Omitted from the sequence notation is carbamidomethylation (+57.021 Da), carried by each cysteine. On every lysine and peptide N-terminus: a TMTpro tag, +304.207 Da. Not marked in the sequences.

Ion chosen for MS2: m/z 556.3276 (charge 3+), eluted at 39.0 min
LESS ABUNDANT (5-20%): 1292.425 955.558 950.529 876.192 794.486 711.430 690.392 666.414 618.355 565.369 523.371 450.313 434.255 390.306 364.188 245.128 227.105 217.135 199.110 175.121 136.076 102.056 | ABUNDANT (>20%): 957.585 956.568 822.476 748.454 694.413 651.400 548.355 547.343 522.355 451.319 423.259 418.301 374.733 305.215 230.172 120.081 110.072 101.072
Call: IEFQPPEAK
P(correct): 0.99
Modifications: only the fixed ones
Calculated monoisotopic mass: 1665.9587 Da
Precursor mass error: +1.4 ppm
Backbone bonds with an ion: 8 of 8
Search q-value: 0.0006
Precursor neutral mass: 1665.961 Da
Annotation:
b2: 547.343
imm(F): 120.081
b1: 418.301
y2: 522.355
b3: 694.413
y4: 748.454
y1: 451.319
intact tag: 305.215
y5^2+: 423.259
y3: 651.400
y4^2+: 374.733
b4: 822.476
imm(Q): 101.072
a1: 390.306
int PE: 227.105
a3: 666.414
imm(E): 102.056
y6-H2O: 955.558
int PE-CO: 199.110

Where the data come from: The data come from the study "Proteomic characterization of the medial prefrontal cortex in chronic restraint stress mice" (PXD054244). The sample under study is from Mus musculus. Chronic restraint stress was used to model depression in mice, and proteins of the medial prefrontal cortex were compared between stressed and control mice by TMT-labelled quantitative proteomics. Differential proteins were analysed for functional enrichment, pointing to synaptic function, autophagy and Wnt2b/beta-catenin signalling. Experimental condition: material: medial prefrontal cortex. Digestion: trypsin. MS instrument: Orbitrap Fusion Lumos.